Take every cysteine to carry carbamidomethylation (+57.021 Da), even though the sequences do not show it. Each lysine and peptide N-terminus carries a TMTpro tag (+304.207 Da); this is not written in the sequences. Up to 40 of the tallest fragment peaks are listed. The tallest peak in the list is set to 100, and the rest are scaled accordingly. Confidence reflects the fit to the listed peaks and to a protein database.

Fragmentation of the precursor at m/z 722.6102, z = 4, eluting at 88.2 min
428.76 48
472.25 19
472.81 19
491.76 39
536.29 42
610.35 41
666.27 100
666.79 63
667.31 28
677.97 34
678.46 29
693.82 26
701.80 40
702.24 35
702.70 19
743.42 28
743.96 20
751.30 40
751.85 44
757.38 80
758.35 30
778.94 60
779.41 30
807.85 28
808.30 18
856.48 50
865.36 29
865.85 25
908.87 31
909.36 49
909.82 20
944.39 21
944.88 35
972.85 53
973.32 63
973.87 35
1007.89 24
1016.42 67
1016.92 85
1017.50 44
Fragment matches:
944.39  y(8)
666.27  y(12)^2+
701.80  y(13)^2+
751.85  y(14)^2+
808.30  y(15)^2+
865.85  y(16)^2+
909.36  y(17)^2+
944.88  y(18)^2+
973.32  y(19)^2+
1016.92  y(20)^2+
610.35  b(3)
757.38  b(4)
856.48  b(5)
743.42  b(12)^2+
778.94  b(13)^2+
758.35  b(4) isotope
Candidate sequences:
1) YAAFVSGASDLVAGDTNGHDDVFVR | highly likely
Mods: only the fixed ones
Formula: C121[13C]7H192N32[15N]2O42
Calculated monoisotopic mass: 2886.4109 Da
Bond coverage: 12 of 24
Organism: Streptomyces formicae

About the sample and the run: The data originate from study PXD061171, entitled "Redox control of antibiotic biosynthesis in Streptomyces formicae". Sample: Streptomyces formicae. The peptides result from digestion with trypsin. How were the spectra acquired? On Orbitrap Eclipse, using CID. Fragments were measured at unit resolution, so match them within 0.5 m/z.